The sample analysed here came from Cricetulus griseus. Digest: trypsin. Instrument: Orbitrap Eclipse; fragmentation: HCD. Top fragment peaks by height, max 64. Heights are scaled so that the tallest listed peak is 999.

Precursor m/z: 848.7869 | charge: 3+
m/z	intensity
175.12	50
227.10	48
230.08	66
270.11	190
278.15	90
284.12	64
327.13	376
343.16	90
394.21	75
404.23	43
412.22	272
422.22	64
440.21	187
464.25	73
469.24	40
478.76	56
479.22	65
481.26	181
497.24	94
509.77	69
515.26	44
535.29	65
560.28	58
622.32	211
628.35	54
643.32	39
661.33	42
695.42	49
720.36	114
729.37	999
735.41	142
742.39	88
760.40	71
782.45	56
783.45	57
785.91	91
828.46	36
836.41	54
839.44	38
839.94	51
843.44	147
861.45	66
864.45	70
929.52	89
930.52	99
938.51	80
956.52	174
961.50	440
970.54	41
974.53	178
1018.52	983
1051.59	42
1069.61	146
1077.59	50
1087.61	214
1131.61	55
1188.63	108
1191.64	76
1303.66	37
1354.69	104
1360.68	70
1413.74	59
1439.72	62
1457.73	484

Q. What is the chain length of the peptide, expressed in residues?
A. 26 amino acid residues.

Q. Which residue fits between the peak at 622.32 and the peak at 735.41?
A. The observed gap, 113.09, agrees with the residue mass of leucine or isoleucine (L/I), 113.08.

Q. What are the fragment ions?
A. y2 at 278.15, y4 at 464.25, y5 at 535.29, y6 at 622.32, y7 at 735.41, y8 at 864.45, y9 at 961.50, y9++ at 481.26, y10 at 1018.52, y10++ at 509.77, y11 at 1131.61, y12 at 1188.63, y13 at 1303.66, y14 at 1360.68, y15 at 1457.73, y15++ at 729.37, y16++ at 785.91, b6 at 560.28, b7 at 661.33, b8 at 760.40, b9 at 861.45, b10 at 974.53, b11 at 1087.61, b15 at 1413.74, y15-H2O at 1439.72, y15-H2O++ at 720.36, b7-H2O at 643.32, b8-H2O at 742.39, b9-H2O at 843.44, b10-H2O at 956.52, b11-H2O at 1069.61, internal PE at 227.10, internal GDG at 230.08, internal PGD at 270.11, internal GPE at 284.12, internal PGDG at 327.13, internal GDGI at 343.16, internal PGDGI at 440.21, internal PGDGIG at 497.24

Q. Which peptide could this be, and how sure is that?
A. FAGGVQTVTLIPGDGIGPEISASVMK (very high)

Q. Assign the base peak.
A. m/z 729.37 represents y15++, namely the last 15 residues (PGDGIGPEISASVMK), charge 2+.

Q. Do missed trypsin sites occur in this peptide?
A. None.

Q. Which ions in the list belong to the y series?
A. y2, y4, y5, y6, y7, y8, y9, y10, y11, y12, y13, y14, y15 and y16.